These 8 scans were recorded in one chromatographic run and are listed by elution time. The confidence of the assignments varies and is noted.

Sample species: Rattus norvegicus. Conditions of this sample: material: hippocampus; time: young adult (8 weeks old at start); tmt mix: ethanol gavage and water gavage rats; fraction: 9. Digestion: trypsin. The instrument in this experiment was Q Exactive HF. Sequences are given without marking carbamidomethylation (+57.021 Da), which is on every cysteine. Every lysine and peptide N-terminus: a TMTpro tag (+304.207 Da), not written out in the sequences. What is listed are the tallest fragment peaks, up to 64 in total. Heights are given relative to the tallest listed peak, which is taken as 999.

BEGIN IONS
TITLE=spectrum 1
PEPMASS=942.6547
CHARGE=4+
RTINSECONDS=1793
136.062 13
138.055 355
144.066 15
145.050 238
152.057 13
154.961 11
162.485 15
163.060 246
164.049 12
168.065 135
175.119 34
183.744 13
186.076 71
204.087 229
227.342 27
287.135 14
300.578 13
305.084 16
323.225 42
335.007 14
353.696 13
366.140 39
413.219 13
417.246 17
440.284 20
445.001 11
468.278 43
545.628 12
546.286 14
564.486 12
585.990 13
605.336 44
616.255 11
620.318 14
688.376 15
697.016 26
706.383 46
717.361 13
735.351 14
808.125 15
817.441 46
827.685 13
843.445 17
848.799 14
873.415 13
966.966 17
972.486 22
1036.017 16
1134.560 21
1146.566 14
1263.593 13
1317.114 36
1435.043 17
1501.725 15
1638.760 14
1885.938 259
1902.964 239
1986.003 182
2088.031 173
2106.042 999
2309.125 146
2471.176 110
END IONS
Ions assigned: oxonium HexNAc fragment at 138.055; oxonium HexNAc fragment at 144.066; oxonium HexNAc-2H2O at 168.065; y1 at 175.119; oxonium HexNAc-H2O at 186.076; oxonium HexNAc at 204.087; y2-NH3 at 287.135; b3^2 at 353.696; oxonium HexHexNAc at 366.140; b4-H2O^2 at 413.219; y3 at 417.246; a1 at 440.284; b1 at 468.278; y4 at 546.286; b2 at 605.336; b3-H2O at 688.376; b3 at 706.383; b10-NH3^2 at 735.351; y7 at 817.441; b4 at 843.445; b5 at 972.486; Y4^2 at 1317.114; Y0 at 1902.964; Y1 at 2106.042; Y2 at 2309.125; Y3 at 2471.176
Sequence: YHTHEN(+1864.63)GTLEIER (very likely)
Calculated monoisotopic mass: 3766.5898 Da
Share of listed intensity explained: 64%
Cleavages seen: 9 of 12

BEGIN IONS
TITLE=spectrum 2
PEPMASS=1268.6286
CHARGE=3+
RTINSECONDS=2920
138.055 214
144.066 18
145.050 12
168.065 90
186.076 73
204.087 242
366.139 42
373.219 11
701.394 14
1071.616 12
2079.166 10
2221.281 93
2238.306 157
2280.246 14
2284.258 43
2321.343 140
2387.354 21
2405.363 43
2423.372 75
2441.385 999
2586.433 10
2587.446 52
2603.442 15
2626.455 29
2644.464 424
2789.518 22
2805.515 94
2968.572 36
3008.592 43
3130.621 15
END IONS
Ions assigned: oxonium HexNAc fragment at 138.055; oxonium HexNAc fragment at 144.066; oxonium HexNAc-2H2O at 168.065; oxonium HexNAc-H2O at 186.076; oxonium HexNAc at 204.087; oxonium HexHexNAc at 366.139; y3 at 373.219; y6 at 701.394; y10 at 1071.616; Y0 at 2238.306; Y1 at 2441.385; Y1+Fuc at 2587.446; Y2 at 2644.464; Y4 at 2968.572; Y5 at 3130.621
Sequence: GKAN(+1565.56)STGTLVITNPTR (very likely)
Calculated monoisotopic mass: 3802.8590 Da
Share of listed intensity explained: 78%
Cleavages seen: 3 of 15
Protein match: Contactin-1 (Cntn1, Q63198)
Residues: 491-506
Protein's organism: Rattus norvegicus

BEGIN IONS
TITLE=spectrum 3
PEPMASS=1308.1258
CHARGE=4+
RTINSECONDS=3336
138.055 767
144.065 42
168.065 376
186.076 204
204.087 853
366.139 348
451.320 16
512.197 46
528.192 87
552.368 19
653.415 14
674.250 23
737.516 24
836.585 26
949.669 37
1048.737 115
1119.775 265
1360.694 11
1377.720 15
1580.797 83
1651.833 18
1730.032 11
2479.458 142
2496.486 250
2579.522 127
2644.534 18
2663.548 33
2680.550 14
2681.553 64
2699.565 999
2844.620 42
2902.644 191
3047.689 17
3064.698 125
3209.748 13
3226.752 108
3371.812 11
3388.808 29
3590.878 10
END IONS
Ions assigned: oxonium HexNAc fragment at 138.055; oxonium HexNAc fragment at 144.065; oxonium HexNAc-2H2O at 168.065; oxonium HexNAc-H2O at 186.076; oxonium HexNAc at 204.087; oxonium HexHexNAc at 366.139; y1 at 451.320; oxonium HexHexNAcFuc at 512.197; oxonium Hex2HexNAc at 528.192; y2 at 552.368; y3 at 653.415; b1 at 737.516; b2 at 836.585; b3 at 949.669; b4 at 1048.737; b5 at 1119.775; y10-NH3 at 1360.694; y10 at 1377.720; b11 at 1730.032; Y0 at 2496.486; Y1 at 2699.565; Y2 at 2902.644; Y3 at 3064.698; Y4 at 3226.752; Y5 at 3388.808
Sequence: KVLVAPPSEEANTTK plus an N-glycan near 2733 Da; its composition is open (very likely)

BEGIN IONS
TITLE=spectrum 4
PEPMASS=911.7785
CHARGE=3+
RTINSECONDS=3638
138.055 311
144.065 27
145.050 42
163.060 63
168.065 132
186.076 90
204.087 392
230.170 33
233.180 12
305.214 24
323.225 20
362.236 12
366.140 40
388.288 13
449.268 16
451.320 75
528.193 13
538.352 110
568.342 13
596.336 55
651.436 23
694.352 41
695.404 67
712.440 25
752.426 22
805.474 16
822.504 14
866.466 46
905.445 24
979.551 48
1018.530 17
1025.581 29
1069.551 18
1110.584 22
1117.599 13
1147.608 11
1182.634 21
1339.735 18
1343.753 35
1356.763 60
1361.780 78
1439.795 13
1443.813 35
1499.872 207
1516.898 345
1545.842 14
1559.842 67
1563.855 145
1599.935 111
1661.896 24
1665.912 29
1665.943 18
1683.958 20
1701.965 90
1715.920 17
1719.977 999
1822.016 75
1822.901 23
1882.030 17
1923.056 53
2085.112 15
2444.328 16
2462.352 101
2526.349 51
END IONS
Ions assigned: oxonium HexNAc fragment at 138.055; oxonium HexNAc fragment at 144.065; oxonium HexNAc-2H2O at 168.065; oxonium HexNAc-H2O at 186.076; oxonium HexNAc at 204.087; intact tag at 305.214; b1 at 362.236; oxonium HexHexNAc at 366.140; b2 at 449.268; y1 at 451.320; oxonium Hex2HexNAc at 528.193; y2 at 538.352; a3 at 568.342; b3 at 596.336; y3 at 651.436; b4 at 695.404; b5 at 752.426; y5-NH3 at 805.474; y5 at 822.504; b6 at 866.466; b7 at 979.551; Y0 at 1516.898; Y1 at 1719.977; Y2 at 1923.056; Y3 at 2085.112
Sequence: GSFVGN(+1216.42)ISK (very likely)
Calculated monoisotopic mass: 2732.3135 Da
Share of listed intensity explained: 64%
Cleavages seen: 8 of 8

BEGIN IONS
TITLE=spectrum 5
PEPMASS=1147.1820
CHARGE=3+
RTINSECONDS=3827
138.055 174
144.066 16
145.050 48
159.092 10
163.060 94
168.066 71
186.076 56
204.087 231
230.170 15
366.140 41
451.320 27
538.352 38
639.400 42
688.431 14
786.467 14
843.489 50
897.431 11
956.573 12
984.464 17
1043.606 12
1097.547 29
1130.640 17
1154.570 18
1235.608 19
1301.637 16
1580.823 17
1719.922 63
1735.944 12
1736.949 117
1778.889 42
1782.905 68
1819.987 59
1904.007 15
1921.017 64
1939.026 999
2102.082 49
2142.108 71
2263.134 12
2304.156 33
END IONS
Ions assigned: none made
Sequence: not identified

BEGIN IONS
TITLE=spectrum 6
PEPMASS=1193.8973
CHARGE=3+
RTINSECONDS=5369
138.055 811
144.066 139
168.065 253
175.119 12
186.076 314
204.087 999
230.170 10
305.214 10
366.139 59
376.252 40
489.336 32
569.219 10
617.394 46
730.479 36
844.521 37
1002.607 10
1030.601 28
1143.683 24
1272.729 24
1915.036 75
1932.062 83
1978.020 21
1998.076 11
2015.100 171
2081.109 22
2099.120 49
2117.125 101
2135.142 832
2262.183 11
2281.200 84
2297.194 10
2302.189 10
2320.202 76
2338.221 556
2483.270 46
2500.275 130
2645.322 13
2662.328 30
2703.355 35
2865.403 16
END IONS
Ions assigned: oxonium HexNAc fragment at 138.055; oxonium HexNAc fragment at 144.066; oxonium HexNAc-2H2O at 168.065; y1 at 175.119; oxonium HexNAc-H2O at 186.076; oxonium HexNAc at 204.087; intact tag at 305.214; oxonium HexHexNAc at 366.139; b1 at 376.252; b2 at 489.336; b3 at 617.394; b4 at 730.479; b5 at 844.521; a6 at 1002.607; b6 at 1030.601; b7 at 1143.683; b8 at 1272.729; Y0 at 1932.062; Y1 at 2135.142; Y1+Fuc at 2281.200; Y2 at 2338.221; Y3 at 2500.275; Y4 at 2662.328
Sequence: ALQLNWLENGN(+1647.61)LSR (very likely)
Calculated monoisotopic mass: 3578.6682 Da
Share of listed intensity explained: 87%
Cleavages seen: 9 of 13

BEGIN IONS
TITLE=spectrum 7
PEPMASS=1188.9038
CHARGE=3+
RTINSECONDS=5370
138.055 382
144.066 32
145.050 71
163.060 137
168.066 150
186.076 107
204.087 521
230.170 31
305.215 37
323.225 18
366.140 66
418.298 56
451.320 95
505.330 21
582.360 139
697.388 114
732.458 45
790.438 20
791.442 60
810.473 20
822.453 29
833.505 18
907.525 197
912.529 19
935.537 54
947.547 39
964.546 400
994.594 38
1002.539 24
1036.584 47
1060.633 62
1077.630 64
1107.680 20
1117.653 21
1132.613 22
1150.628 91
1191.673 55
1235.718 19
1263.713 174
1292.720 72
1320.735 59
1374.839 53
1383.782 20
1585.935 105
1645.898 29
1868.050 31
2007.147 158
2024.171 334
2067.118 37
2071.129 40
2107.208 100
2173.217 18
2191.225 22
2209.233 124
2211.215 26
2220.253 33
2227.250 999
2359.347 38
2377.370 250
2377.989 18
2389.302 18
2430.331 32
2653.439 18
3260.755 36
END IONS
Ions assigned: oxonium HexNAc fragment at 138.055; oxonium HexNAc fragment at 144.066; oxonium HexNAc-2H2O at 168.066; oxonium HexNAc-H2O at 186.076; oxonium HexNAc at 204.087; intact tag at 305.215; oxonium HexHexNAc at 366.140; b1 at 418.298; y1 at 451.320; b2 at 505.330; y2 at 582.360; y3 at 697.388; b4 at 732.458; y4 at 810.473; b5 at 833.505; y5 at 907.525; b6 at 947.547; y6 at 964.546; b7 at 1060.633; y7 at 1077.630; b8 at 1117.653; y8 at 1191.673; y9 at 1292.720; Y0 at 2024.171; Y1 at 2227.250; Y2 at 2430.331
Sequence: LSN(+1540.53)ITNIGPLDMK (very likely)
Calculated monoisotopic mass: 3563.6918 Da
Share of listed intensity explained: 66%
Cleavages seen: 11 of 12
Protein match: Transmembrane protein 106B (Tmem106b, Q6AYA5)
Residues: 182-194
Protein's organism: Rattus norvegicus

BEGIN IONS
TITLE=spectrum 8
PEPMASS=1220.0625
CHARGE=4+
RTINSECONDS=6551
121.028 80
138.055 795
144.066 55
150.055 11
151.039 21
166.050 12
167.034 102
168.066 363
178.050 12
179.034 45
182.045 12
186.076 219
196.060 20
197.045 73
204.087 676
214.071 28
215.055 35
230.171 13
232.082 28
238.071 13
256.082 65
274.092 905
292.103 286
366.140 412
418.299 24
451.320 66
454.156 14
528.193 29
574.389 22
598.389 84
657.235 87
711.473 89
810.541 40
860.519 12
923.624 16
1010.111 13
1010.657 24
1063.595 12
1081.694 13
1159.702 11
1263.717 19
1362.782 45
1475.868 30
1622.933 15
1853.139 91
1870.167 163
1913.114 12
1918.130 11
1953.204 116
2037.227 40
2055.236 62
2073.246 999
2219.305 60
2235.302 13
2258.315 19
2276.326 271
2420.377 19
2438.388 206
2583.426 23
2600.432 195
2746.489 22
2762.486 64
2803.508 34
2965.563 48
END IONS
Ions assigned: oxonium HexNAc fragment at 138.055; oxonium HexNAc fragment at 144.066; oxonium HexNAc-2H2O at 168.066; oxonium HexNAc-H2O at 186.076; oxonium HexNAc at 204.087; oxonium NeuAc-H2O at 274.092; oxonium NeuAc at 292.103; oxonium HexHexNAc at 366.140; b1 at 418.299; y1 at 451.320; oxonium Hex2HexNAc at 528.193; b3 at 574.389; y2 at 598.389; oxonium HexHexNAcNeuAc at 657.235; y3 at 711.473; y4 at 810.541; b6 at 860.519; y5 at 923.624; y6 at 1010.657; y7 at 1081.694; b9 at 1159.702; Y0 at 1870.167; Y1 at 2073.246; Y1+Fuc at 2219.305; Y2 at 2276.326; Y3 at 2438.388; Y4 at 2600.432; Y5 at 2762.486
Sequence: LGVTN(+3007.06)ASLVLFK (very likely)
Calculated monoisotopic mass: 4876.2164 Da
Share of listed intensity explained: 83%
Cleavages seen: 9 of 11